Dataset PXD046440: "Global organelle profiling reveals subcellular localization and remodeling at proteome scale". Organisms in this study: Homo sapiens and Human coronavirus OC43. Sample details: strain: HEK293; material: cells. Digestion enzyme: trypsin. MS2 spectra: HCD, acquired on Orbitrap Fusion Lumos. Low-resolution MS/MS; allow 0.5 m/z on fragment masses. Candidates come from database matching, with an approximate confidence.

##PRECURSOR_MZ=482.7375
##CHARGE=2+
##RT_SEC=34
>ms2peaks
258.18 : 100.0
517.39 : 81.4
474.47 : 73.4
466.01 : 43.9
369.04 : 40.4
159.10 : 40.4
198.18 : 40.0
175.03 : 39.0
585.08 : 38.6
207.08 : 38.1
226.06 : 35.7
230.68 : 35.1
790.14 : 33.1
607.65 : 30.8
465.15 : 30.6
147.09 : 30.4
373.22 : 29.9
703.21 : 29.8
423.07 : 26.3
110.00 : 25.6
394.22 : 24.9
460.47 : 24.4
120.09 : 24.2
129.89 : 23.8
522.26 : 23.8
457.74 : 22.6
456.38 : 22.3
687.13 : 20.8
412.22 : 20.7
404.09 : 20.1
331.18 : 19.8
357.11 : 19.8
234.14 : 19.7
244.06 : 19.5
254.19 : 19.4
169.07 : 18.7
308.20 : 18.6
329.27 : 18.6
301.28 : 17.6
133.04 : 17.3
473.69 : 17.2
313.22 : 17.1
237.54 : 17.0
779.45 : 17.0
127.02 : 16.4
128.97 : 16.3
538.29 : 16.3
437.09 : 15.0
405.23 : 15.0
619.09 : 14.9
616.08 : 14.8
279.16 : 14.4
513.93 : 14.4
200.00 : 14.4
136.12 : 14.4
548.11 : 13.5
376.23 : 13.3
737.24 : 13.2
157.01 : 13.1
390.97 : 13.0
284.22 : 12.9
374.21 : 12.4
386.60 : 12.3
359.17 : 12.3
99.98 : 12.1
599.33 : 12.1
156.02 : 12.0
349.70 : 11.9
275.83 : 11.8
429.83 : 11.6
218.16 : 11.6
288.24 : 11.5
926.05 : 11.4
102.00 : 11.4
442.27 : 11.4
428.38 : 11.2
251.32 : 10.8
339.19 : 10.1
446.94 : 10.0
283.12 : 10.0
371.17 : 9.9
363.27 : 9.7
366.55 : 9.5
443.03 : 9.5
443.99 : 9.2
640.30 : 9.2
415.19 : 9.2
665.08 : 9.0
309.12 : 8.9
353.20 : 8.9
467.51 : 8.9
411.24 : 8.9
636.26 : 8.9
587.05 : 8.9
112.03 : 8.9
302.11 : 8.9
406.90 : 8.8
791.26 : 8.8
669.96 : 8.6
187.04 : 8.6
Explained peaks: 147.09 -> a2, 157.01 -> b2-H2O or y1-H2O, 175.03 -> y1 or b2, 234.14 -> a3, 244.06 -> b3-H2O, 373.22 -> y3, 473.69 -> precursor-H2O(2+), 517.39 -> y5, 703.21 -> y7, 790.14 -> y8 or b9
Top hit: SSSSVGSPTR
Posterior probability: 99%
Other contenders: none in contention
Modifications: none; Calculated mass: 963.4621 Da; Bond coverage: 3 of 9; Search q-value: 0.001; Measured neutral mass: 963.460 Da; Residues whose order the peaks leave open: S4-V5, G6-S7, P8-R10